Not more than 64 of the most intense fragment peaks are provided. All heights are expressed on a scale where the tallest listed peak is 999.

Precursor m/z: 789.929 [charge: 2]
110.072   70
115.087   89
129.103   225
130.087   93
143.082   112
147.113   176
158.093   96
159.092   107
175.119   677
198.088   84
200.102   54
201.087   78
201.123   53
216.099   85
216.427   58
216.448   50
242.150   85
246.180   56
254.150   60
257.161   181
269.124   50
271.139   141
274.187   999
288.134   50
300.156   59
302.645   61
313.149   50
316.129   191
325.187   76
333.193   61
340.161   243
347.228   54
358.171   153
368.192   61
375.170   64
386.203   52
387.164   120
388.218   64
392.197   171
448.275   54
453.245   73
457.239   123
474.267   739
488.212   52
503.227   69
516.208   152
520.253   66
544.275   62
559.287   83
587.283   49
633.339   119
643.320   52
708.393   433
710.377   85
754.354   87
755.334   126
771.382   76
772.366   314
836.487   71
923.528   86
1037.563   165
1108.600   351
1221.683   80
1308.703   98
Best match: AAQSIANSKPYTTVK
Match probability: 0.99
Mods: none
Elemental formula: C69H115N19O23
Calculated monoisotopic mass: 1577.8413 Da
Matched intensity: 33%
Bond coverage: 12 of 14
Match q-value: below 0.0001
Organism: Echinococcus multilocularis
Order not fixed by the main ion series: P10-Y11
Annotated peaks: 147.113 = y1; 246.180 = y2; 347.228 = y3; 448.275 = y4; 708.393 = y6; 836.487 = y7; 923.528 = y8; 1037.563 = y9; 1108.600 = y10; 1221.683 = y11; 1308.703 = y12; 143.082 = b2; 271.139 = b3; 358.171 = b4; 129.103 = y1-H2O; 130.087 = y1-NH3; 710.377 = y13-NH3 2+; 340.161 = b4-H2O; 453.245 = b5-H2O; 115.087 = a2; 386.203 = int. SIAN

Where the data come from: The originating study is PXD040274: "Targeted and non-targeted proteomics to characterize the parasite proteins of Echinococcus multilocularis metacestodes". organism=Echinococcus multilocularis. Experimental condition: material: metacestode vesicle tissue; method: nanoLC C18, Q Exactive, data-dependent label-free. Cleaved with trypsin. The fragments were produced by HCD.